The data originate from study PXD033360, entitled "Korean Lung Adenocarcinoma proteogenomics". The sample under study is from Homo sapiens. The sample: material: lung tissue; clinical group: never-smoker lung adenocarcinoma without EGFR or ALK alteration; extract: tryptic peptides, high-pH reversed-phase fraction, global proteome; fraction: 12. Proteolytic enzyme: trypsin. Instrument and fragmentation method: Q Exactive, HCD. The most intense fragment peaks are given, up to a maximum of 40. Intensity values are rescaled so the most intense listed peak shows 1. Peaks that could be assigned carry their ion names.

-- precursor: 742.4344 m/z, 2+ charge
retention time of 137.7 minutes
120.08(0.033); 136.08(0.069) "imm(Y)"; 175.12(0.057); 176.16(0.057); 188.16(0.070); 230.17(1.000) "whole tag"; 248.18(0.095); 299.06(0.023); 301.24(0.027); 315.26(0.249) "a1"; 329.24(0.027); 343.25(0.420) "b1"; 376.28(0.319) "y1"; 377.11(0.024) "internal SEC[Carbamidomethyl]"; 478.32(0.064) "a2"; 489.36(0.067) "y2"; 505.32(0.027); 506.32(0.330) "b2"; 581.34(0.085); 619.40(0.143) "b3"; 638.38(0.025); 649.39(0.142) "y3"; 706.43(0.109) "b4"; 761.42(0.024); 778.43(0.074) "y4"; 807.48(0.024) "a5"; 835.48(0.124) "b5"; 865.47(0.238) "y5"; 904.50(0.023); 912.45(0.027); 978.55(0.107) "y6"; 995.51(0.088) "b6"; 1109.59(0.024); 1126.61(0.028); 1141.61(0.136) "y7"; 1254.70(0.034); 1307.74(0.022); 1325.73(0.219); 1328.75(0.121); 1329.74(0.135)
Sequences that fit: {"[TMT6plex]-LYISEC[Carbamidomethyl]LK[TMT6plex]": "99%"}
Chemical formula: C62[13C]8H116N12[15N]2O18S
Cleavages seen: 7 of 7
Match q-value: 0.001
Source protein: Actin-related protein 2/3 complex subunit 3 (ARPC3, O15145)
Protein positions: 73-80
Protein's organism: Homo sapiens
Neutral mass: 1482.854 Da
Termini: one end was not made by the enzyme
Stretches of unproven order: none